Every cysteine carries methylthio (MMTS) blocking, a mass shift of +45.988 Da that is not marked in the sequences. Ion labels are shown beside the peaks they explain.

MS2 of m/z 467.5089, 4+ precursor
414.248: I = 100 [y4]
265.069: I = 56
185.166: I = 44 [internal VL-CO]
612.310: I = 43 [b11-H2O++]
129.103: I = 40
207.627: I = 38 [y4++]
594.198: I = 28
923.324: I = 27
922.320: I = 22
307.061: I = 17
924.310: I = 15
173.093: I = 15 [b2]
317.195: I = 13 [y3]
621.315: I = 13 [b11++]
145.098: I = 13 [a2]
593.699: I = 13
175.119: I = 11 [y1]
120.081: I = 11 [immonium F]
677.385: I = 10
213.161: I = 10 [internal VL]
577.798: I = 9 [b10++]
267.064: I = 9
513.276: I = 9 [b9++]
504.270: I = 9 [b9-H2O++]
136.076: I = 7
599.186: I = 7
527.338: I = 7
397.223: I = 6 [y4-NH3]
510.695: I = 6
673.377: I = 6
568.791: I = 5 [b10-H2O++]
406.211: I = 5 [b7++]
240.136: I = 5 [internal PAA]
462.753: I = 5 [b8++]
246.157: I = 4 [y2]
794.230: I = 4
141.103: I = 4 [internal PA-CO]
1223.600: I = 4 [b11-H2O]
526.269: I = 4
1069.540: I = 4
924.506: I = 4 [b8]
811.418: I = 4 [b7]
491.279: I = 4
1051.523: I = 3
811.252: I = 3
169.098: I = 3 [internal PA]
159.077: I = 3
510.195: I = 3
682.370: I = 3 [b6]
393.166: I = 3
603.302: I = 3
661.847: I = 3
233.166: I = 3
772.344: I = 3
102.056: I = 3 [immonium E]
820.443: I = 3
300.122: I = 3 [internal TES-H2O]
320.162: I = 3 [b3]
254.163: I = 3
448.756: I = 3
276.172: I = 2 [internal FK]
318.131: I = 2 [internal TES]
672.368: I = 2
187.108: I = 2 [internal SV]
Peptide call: TAFKPHELTESVLPAAR
Conf.: very strong
Modified residues: none | Explained intensity: 56% | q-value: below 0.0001 | Protein match: Cytochrome b-c1 complex subunit 2, mitochondrial (QCR2, P07257) | Position in protein: 112-128

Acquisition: Organism of origin: Saccharomyces cerevisiae. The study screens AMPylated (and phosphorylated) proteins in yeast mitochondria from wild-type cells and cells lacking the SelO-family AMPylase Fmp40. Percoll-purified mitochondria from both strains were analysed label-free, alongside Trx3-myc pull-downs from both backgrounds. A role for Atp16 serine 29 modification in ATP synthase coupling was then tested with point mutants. Conditions of this sample: material: mitochondria; method: Orbitrap Exploris 480, DDA positive mode. For digestion, trypsin was used.